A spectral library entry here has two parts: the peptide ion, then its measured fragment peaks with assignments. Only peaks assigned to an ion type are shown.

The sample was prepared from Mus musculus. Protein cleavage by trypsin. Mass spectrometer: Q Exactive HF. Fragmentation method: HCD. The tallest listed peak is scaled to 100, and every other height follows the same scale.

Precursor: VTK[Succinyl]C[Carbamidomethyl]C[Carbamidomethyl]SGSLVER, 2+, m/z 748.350
<peaks>
102.056:9% (imm(E))
173.129:25% (a2)
175.119:44% (y1)
183.112:17% (b2-18)
201.124:32% (b2)
258.146:29% (int(GSL))
304.162:32% (y2)
403.232:20% (y3)
411.226:39% (b3-18)
603.348:13% (y5)
648.294:13% (y10(2+))
648.797:17% (y10(2+) M+1)
660.368:31% (y6)
907.432:66% (y8)
1067.460:100% (y9)
1295.568:10% (y10)
</peaks>
Confidence in the match: probable

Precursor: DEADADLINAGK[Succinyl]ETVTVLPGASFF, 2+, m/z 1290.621
<peaks>
120.081:15% (imm(F))
127.087:2% (int(PG-28))
155.081:19% (int(PG))
159.076:2% (int(AS))
166.086:3% (y1)
173.128:2% (int(TV-28))
183.150:4% (int(LP-28))
187.072:2% (int(AD))
201.123:4% (int(TV))
207.113:9% (int(SF-28))
211.143:3% (int(LP))
216.098:3% (int(GAS))
217.081:2% (a2)
226.118:32% (int(PGA))
235.108:8% (int(SF))
245.077:7% (b2)
268.166:3% (int(LPG))
286.139:2% (int(GK[Succinyl]))
300.156:2% (int(ADL))
302.098:3% (int(DAD))
313.152:29% (y2)
316.113:5% (b3)
339.204:4% (int(LPGA))
357.176:2% (int(AGK[Succinyl]))
373.133:3% (int(ADAD))
400.185:2% (y3)
413.132:2% (b4-18)
415.182:4% (int(GK[Succinyl]E))
431.140:5% (b4)
453.212:2% (y4-18)
460.219:17% (int(PGASF))
471.220:4% (y4)
484.169:3% (b5-18)
486.218:3% (int(AGK[Succinyl]E))
502.178:4% (b5)
599.194:5% (b6-18)
607.285:5% (y6-18)
617.206:7% (b6)
625.298:100% (y6)
702.298:3% (a7)
712.277:4% (b7-18)
720.370:2% (y7-18)
730.287:11% (b7)
738.382:33% (y7)
825.363:2% (b8-18)
843.370:7% (b8)
957.424:2% (b9)
1028.449:6% (b10)
</peaks>
Confidence in the match: probable